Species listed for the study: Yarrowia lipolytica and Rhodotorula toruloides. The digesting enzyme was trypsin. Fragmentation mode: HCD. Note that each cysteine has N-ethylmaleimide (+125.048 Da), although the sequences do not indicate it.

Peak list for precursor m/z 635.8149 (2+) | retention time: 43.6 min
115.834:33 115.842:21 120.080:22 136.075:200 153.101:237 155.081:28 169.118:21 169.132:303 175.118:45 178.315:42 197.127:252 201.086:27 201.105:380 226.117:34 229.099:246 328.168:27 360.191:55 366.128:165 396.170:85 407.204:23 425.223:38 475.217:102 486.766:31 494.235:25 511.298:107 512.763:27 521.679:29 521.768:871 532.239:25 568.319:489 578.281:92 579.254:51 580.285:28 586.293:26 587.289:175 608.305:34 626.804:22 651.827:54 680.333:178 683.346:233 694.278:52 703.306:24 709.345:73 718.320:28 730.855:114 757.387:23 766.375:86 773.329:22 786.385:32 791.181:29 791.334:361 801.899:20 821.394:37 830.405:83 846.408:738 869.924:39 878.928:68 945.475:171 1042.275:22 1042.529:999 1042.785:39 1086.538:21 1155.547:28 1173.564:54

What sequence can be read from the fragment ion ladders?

Precursor: m/z 635.8149; charge: 2+; neutral mass: 1269.615 Da.

The y-ion series, read from the C-terminus, with a start of 19.018 (water plus a proton):
y1 175.118: +156.100 = R
y 511.298: +336.180 = a gap, not read here
y 568.319: +57.021 = G
y 683.346: +115.027 = D
y 846.408: +163.062 = Y
y 945.475: +99.067 = V
y 1042.529: +97.054 = P
y 1173.564: +131.035 = M
The last y ion falls 97.06 short of MH+, which corresponds to P

The b series is read from the N-terminus and starts from a proton (1.007):
b2 229.099: +228.092 = a gap (could be D + L/I, or E + V, or M + P, or N + N, in either order)
b4 425.223: +196.124 = a gap (could be P + V, in either order)
b6 703.306: +278.083 = a gap (could be D + Y, or M + M(+15.99), in either order)

So far the sequence reads PMPVYDG<gap 336.180>R, with masses in place of the unread parts.

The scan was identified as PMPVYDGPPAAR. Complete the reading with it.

- PPAA: calculated 336.180, observed 336.180
Calculated mass 1269.618 Da; observed 1269.615 Da.

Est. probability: 0.99
Annotated peaks: 1042.529 -> y10; 521.768 -> y10^2+; 846.408 -> y8; 568.319 -> y6; 201.105 -> a2; 169.132 -> int(PV-28); 197.127 -> int(PV); 229.099 -> b2; 683.346 -> y7; 136.075 -> immonium Y; 587.289 -> y11^2+; 945.475 -> y9; 511.298 -> y5; 475.217 -> int(PVYD); 578.281 -> y11-18^2+; 360.191 -> int(PVY); 1173.564 -> y11; 175.118 -> y1; 425.223 -> b4; 155.081 -> int(GP); 512.763 -> y10-18^2+; 328.168 -> int(MPV); 532.239 -> int(PVYDG); 703.306 -> b6; 626.804 -> parent-18^2+